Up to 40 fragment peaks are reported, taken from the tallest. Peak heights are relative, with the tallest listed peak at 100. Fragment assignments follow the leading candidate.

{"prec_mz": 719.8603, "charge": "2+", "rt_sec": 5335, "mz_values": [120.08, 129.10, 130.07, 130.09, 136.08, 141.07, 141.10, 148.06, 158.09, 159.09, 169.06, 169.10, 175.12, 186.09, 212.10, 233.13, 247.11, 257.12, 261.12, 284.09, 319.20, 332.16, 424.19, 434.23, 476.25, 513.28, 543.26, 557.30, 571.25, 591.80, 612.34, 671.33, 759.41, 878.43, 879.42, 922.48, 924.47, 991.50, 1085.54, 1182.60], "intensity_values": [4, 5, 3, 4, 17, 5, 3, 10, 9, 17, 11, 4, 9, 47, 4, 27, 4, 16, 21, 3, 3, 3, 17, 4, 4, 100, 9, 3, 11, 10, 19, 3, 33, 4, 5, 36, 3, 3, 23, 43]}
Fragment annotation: y1 175.12; y5 513.28; y6 612.34; y7 759.41; y8 922.48; y9 1085.54; y10 1182.60; y10++ 591.80; b2 186.09; b3 257.12; b2-NH3 169.06; a2 158.09; int AP-CO 141.10; int AP 169.10; int PY-CO 233.13; int PY 261.12; int APY 332.16; int PYY 424.19; int PYYF 571.25; Imm-F 120.08; Imm-Y 136.08
What it could be:
1) ANAPYYFVPGPSR, confident
Precursor error: +1.4 ppm; Explained intensity: 83%; Cleavages seen: 8 of 12; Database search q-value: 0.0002; Precursor neutral mass: 1437.706 Da; Residues the ladder does not order: A1-N2, P9-S12

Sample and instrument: The proteins had been digested by trypsin. Fragmentation by HCD; spectra measured on Q Exactive HF.